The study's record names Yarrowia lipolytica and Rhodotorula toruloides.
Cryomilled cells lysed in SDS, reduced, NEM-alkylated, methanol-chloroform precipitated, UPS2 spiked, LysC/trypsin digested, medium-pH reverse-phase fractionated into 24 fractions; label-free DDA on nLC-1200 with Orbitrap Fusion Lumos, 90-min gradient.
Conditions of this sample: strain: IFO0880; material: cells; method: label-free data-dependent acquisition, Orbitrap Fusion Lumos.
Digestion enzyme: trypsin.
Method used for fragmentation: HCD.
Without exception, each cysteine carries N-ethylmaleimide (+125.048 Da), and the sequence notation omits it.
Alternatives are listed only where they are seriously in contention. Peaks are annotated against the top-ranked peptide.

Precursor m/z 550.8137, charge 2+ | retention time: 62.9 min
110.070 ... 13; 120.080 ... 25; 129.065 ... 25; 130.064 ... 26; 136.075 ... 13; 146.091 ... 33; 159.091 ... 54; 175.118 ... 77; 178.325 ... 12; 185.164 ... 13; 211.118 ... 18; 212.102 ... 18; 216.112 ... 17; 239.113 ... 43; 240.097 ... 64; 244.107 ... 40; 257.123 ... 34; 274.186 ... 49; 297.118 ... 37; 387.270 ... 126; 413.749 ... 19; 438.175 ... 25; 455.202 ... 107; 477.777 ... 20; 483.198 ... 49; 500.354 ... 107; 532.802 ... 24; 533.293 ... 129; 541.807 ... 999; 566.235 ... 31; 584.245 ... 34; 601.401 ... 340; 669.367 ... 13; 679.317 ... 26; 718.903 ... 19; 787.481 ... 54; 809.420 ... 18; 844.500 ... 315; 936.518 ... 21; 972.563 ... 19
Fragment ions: [(175.118, "y_1 +R"), (274.186, "y_2 +V"), (387.270, "y_3 +L"), (500.354, "y_4 +I"), (601.401, "y_5 +T"), (787.481, "y_6 +W"), (844.500, "y_7 +G"), (972.563, "y_8 +Q"), (257.123, "b_2 +QQ"), (413.749, "y_7-H2O^2"), (477.777, "y_8-H2O^2"), (239.113, "b_2-H2O"), (240.097, "b_2-NH3"), (297.118, "b_3-NH3"), (483.198, "b_4-NH3"), (584.245, "b_5-NH3"), (809.420, "b_7-H2O"), (541.807, "p-H2O^2"), (216.112, "int. GW-CO"), (244.107, "int. GW"), (159.091, "imm. W")]
Rank 1: QQGWTILVR (secure)
Modifications: none
Formula: C50H81N15O13
Calculated monoisotopic mass: 1099.6138 Da
Precursor error: -0.9 ppm
Share of listed intensity explained: 81%
Backbone bonds with an ion: 8 of 8
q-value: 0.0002
Neutral mass: 1099.613 Da